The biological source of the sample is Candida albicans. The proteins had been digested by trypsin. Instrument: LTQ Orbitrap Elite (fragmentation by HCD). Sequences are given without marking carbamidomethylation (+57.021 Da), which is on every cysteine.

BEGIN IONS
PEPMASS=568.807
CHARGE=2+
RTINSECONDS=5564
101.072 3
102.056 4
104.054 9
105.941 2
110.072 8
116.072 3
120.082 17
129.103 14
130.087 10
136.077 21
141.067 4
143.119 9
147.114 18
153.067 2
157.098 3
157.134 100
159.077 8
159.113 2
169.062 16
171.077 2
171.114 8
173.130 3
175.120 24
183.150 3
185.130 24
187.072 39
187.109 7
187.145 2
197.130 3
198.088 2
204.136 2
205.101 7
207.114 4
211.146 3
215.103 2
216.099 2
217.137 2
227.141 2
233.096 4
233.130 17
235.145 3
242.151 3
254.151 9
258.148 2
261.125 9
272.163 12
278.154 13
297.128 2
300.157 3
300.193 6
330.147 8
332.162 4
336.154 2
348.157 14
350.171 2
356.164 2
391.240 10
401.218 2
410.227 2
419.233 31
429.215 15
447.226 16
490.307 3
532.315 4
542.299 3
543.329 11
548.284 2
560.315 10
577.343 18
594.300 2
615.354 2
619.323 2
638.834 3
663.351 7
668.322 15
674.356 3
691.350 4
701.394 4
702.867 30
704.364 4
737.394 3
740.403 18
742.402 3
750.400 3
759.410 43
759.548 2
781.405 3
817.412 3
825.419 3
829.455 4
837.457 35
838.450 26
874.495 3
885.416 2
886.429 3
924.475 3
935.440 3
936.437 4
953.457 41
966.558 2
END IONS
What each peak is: {"a1+": 102.056, "imm(M)": 104.054, "y1-H2O+": 129.103, "y1-NH3+": 130.087, "imm(Y)": 136.077, "y1+": 147.114, "a2+": 159.077, "b2-H2O+": 169.062, "b2+": 187.072, "y2-NH3+": 261.125, "a3+": 272.163, "y2+": 278.154, "b3+": 300.157, "SVI internal": 300.193, "PYS-H2O internal": 330.147, "YSV-H2O internal": 332.162, "PYS internal": 348.157, "YSV internal": 350.171, "y3+": 391.240, "y7-H2O++": 410.227, "y7++": 419.233, "PYSV internal": 447.226, "y4+": 490.307, "y5-NH3+": 560.315, "y5+": 577.343, "PYSVIM internal": 691.350, "y6+": 740.403, "y7+": 837.457}
First choice: EGLPYSVIMK (0.99)
PTMs: none | Formula: C52H85N11O15S | Organism: Candida albicans | Measured neutral mass: 1135.599 Da | Order not fixed by the main ion series: E1-G2